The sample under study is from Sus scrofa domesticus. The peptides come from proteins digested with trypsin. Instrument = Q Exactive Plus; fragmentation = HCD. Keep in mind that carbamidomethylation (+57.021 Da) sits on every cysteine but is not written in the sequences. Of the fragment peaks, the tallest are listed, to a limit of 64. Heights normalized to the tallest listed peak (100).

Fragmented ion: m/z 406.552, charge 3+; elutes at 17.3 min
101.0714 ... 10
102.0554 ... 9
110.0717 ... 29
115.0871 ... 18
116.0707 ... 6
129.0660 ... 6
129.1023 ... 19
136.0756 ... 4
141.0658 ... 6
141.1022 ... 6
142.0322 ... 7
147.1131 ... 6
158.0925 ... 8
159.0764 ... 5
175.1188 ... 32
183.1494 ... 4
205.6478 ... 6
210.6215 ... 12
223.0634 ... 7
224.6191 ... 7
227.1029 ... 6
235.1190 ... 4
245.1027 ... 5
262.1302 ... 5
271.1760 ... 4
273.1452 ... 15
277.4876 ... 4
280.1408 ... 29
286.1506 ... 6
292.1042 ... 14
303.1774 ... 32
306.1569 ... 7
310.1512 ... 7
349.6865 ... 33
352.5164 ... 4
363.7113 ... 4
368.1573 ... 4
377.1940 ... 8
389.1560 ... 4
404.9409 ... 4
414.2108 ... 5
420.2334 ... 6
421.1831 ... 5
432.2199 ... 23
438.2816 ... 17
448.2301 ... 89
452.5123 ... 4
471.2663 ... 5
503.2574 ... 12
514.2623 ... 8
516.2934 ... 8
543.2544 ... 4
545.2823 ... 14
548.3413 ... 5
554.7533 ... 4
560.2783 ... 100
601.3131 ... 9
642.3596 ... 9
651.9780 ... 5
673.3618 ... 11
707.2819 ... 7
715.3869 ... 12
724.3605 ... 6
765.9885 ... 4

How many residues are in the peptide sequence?
12 residues in total.

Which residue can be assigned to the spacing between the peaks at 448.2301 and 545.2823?
The distance between the peaks is 97.0522, which fits the residue mass of proline (P), 97.0528.

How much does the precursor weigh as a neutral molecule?
Result 1216.634 Da; calc: (m/z − 1.00728) × 3.

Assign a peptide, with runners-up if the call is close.
AAHPAPLGAEQR, high

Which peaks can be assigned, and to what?
imm(Q) = 101.0714; imm(E) = 102.0554; imm(H) = 110.0717; a2 = 115.0871; internal GA = 129.0660; y1-NH3 = 158.0925; y1 = 175.1188; b5++ = 224.6191; internal HP = 235.1190; b3-H2O = 262.1302; b6++ = 273.1452; b3 = 280.1408; y2-NH3 = 286.1506; y2 = 303.1774; internal AHP = 306.1569; b4 = 377.1940; y3-H2O = 414.2108; a5 = 420.2334; y3 = 432.2199; b5 = 448.2301; y4 = 503.2574; y5-NH3 = 543.2544; b6 = 545.2823; y5 = 560.2783; y6 = 673.3618; b8 = 715.3869

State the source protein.
Endonuclease domain-containing 1 protein (A0A8D0SAZ0), residues 83 to 94; the same sequence is also encoded elsewhere (other genes: 8).